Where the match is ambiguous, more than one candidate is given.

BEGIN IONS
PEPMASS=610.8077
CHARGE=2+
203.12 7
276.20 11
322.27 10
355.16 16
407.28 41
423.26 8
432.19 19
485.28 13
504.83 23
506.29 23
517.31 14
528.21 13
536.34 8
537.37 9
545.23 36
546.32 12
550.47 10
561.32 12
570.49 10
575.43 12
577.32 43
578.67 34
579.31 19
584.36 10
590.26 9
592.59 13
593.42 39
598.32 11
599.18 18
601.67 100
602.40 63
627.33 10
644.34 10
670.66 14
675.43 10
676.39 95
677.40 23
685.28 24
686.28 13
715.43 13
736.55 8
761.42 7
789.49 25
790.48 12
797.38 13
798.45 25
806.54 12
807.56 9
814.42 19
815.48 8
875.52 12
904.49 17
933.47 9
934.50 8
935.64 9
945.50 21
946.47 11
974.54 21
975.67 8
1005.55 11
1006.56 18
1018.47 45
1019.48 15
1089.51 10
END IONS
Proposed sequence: MANDIVAVMEK
Match confidence: fairly high
Mods: none | Monoisotopic mass: 1219.5941 Da | Observed mass: 1219.601 Da | Order taken from the database: E10-K11
Fragment matches:
276.20 → y2 +EK
407.28 → y3 +M
506.29 → y4 +V
577.32 → y5 +A
676.39 → y6 +V
789.49 → y7 +I
904.49 → y8 +D
1018.47 → y9 +N
1089.51 → y10 +A
203.12 → b2 +MA
432.19 → b4 +ND
545.23 → b5 +I
644.34 → b6 +V
715.43 → b7 +A
814.42 → b8 +V
945.50 → b9 +M
528.21 → b5-NH3
627.33 → b6-NH3
797.38 → b8-NH3
517.31 → a5
601.67 → p-H2O²⁺
546.32 → b5 13C
677.40 → y6 13C
790.48 → y7 13C
815.48 → b8 13C
946.47 → b9 13C
1019.48 → y9 13C

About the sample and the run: The sample was obtained from Magallana gigas. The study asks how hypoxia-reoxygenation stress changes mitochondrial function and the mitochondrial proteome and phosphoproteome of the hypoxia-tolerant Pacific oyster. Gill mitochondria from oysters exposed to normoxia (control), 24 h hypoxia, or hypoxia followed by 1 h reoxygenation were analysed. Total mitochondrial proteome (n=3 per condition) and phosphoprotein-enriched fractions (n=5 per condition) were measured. Sample conditions: material: gill mitochondria; extract: phosphoprotein-enriched mitochondrial proteins. The peptides come from proteins digested with trypsin. Fragment m/z values are accurate only to about 0.5.